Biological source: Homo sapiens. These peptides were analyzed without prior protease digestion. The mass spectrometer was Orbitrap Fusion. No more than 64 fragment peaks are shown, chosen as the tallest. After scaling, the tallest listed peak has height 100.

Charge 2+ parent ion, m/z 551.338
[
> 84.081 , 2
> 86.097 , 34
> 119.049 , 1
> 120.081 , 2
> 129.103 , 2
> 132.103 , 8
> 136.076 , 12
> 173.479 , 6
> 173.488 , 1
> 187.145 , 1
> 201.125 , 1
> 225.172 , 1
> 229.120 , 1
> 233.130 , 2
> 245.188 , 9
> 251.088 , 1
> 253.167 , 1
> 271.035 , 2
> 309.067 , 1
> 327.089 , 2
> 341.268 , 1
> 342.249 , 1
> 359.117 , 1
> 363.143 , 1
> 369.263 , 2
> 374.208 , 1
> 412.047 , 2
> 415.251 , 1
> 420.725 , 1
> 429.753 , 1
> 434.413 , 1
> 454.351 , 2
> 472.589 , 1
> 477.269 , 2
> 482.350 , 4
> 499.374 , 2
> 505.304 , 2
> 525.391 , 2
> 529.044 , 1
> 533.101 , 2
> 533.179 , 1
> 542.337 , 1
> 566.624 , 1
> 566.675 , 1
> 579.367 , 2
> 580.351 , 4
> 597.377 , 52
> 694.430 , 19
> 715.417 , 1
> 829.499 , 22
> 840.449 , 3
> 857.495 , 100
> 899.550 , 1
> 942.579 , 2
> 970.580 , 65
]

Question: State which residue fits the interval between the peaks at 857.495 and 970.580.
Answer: The two peaks differ by 113.085; this matches leucine or isoleucine (L/I), residue mass 113.084.

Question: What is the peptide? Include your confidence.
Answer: RLVLDPYLL
Assignment confidence: 0.99

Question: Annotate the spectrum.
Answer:
86.097	immonium L/I
132.103	y1+
136.076	immonium Y
201.125	LD-CO internal
229.120	LD internal
245.188	y2+
253.167	b2-NH3+
341.268	a3+
369.263	b3+
374.208	PYL internal
454.351	a4+
482.350	b4+
505.304	y4+
542.337	parent-H2O++
579.367	b5-H2O+
580.351	b5-NH3+
597.377	b5+
694.430	b6+
829.499	a7+
857.495	b7+
942.579	a8+
970.580	b8+